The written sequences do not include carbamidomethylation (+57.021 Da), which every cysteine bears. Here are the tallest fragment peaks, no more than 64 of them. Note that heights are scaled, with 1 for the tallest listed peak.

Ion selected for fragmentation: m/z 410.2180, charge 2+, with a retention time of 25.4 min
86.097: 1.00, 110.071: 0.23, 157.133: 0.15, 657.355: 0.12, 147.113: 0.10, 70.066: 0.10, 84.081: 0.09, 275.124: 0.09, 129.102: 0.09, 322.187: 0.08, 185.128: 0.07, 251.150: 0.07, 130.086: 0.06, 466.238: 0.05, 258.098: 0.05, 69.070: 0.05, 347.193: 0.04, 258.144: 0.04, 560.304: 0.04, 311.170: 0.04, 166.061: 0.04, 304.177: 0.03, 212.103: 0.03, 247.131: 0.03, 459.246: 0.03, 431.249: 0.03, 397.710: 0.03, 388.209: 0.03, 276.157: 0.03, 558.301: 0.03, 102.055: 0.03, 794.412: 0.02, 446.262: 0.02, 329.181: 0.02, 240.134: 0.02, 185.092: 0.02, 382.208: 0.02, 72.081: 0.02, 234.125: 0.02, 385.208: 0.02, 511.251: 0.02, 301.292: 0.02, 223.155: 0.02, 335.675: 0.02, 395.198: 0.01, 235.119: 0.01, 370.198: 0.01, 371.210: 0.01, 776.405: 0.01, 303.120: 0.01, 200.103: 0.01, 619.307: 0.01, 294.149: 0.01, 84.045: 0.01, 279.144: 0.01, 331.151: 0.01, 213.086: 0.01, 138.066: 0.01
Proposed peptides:
1. DPLVTM[+15.9949]K	long shot
Measured neutral mass: 818.421 Da
Labelled peaks: 70.066 is immonium P, 72.081 is immonium V, 84.081 is immonium K-NH3, 86.097 is immonium L/I, 129.102 is y1-H2O, 130.086 is y1-NH3, 147.113 is y1, 185.092 is a2, 213.086 is b2, 294.149 is y2, 304.177 is y5++, 395.198 is y3

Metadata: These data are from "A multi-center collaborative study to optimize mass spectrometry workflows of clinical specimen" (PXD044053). The sample derives from Homo sapiens. Protease: trypsin. Acquired with HCD fragmentation.